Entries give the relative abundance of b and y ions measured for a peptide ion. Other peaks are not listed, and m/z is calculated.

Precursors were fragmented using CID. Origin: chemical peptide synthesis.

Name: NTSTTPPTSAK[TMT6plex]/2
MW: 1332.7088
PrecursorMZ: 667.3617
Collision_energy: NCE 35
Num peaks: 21
216.098 2 b2
366.726 1 y5^2
376.276 5 y1
404.178 1 b4
415.253 44 y6^2
447.313 3 y2
465.777 5 y7^2
505.225 12 b5
534.345 3 y3
559.816 8 y9^2
602.278 3 b6
610.340 8 y10^2
635.393 11 y4
732.445 4 y5
800.378 2 b8
829.498 100 y6
887.411 2 b9
930.546 12 y7
958.448 2 b10
1031.593 3 y8
1118.625 1 y9

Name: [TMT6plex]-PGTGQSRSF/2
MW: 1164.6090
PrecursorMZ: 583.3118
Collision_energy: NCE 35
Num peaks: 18
166.086 1 y1
248.629 2 y4^2
253.118 10 y2
327.223 2 b1
384.244 12 b2
409.219 4 y3
420.204 1 y8^2
457.256 100 b7^2
485.292 23 b3
496.251 10 y4
500.772 39 b8^2
542.314 16 b4
624.310 4 y5
670.372 40 b5
681.331 19 y6
757.404 22 b6
782.379 8 y7
839.401 15 y8

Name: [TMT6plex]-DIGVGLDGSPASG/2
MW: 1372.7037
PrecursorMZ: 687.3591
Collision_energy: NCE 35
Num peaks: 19
331.161 40 y4
345.197 2 b1
418.193 2 y5
458.281 5 b2
475.215 4 y6
515.303 9 b3
590.242 16 y7
614.371 24 b4
671.393 5 b5
703.326 1 y8
760.347 12 y9
784.477 20 b6
859.416 2 y10
899.504 13 b7
916.437 7 y11
956.525 4 b8
1029.521 1 y12
1043.557 100 b9
1211.647 2 b11